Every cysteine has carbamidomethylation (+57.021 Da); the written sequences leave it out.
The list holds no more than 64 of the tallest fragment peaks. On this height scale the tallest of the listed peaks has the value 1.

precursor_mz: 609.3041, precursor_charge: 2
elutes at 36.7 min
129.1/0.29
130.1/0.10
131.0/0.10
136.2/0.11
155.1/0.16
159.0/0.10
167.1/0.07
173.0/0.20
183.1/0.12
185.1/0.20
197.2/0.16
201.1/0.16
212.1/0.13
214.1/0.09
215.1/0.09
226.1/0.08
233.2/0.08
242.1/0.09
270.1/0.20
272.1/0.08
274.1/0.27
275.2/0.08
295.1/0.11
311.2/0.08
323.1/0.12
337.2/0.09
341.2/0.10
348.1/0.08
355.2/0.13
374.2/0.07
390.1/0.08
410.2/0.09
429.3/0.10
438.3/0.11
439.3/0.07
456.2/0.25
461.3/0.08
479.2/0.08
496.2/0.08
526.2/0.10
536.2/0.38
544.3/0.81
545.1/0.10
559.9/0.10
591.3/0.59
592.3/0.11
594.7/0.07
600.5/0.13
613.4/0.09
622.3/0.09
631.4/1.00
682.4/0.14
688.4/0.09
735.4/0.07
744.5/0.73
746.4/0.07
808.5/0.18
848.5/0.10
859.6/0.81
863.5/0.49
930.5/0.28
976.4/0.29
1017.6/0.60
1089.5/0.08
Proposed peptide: EASADLSPYVR[+10.0083] 0.99
Modifications: a heavy SILAC label on R11 | Molecular formula: C46[13C]6H82N10[15N]4O19 | Monoisotopic mass: 1216.5963 Da | Cleavages seen: 7 of 10 | Protein: AP-3 complex subunit beta-1 (AP3B1, O00203) | Residues: 157-167 | Residues the ladder does not order: E1-A2, P8-V10
Annotation: 136.2: imm. Y | 167.1: y1-H2O+ | 173.0: a2+ | 183.1: b2-H2O+ | 185.1: y1+ | 201.1: b2+ | 270.1: b3-H2O+ | 341.2: b4-H2O+ | 429.3: y3-H2O+ | 456.2: b5-H2O+ | 526.2: y4-H2O+ | 544.3: y4+ | 545.1: y4+ M+1 | 600.5: precursor-H2O++ | 613.4: y5-H2O+ | 631.4: y5+ | 744.5: y6+ | 859.6: y7+ | 930.5: y8+ | 1017.6: y9+

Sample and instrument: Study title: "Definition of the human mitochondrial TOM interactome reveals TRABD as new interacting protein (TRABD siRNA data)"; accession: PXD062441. The sample derives from Homo sapiens. Sample conditions: strain: HEK293 Flp-In T-REx; material: whole cell lysate; medium: SILAC DMEM high glucose with 10% dialyzed FBS; time: 72 h after siRNA transfection; silac mix: TRABD siRNA versus non-targeting siRNA. Peptides were generated by digestion with trypsin. Recorded with HCD fragmentation (instrument: Orbitrap Ascend). Fragment m/z values are accurate only to about 0.5.